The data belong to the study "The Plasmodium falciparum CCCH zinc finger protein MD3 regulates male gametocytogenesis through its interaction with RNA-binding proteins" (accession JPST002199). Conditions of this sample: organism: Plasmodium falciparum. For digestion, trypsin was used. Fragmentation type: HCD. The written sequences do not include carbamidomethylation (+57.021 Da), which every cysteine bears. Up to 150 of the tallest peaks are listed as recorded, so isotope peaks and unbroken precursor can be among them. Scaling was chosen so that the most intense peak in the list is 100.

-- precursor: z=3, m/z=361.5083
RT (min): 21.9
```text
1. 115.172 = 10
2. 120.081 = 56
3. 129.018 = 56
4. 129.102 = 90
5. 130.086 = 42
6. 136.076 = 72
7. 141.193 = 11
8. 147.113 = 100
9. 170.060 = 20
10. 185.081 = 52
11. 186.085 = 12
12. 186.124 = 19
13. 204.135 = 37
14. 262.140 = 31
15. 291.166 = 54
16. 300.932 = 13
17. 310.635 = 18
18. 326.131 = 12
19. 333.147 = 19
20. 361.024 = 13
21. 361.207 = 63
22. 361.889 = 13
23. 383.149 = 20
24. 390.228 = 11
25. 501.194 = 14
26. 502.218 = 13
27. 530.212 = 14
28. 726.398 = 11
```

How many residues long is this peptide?
It contains 10 residues.

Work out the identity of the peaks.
[(147.113, "y1 +K"), (204.135, "y2 +G"), (291.166, "y3 +S"), (390.228, "y4 +V"), (326.131, "b3 +GMH"), (383.149, "b4 +G"), (530.212, "b5 +F"), (129.102, "y1-H2O"), (130.086, "y1-NH3"), (186.124, "y2-H2O"), (120.081, "imm F"), (136.076, "imm Y")]

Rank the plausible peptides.
GMHGFYVSGK, probability 99%

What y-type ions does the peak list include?
y1, y2, y3 and y4.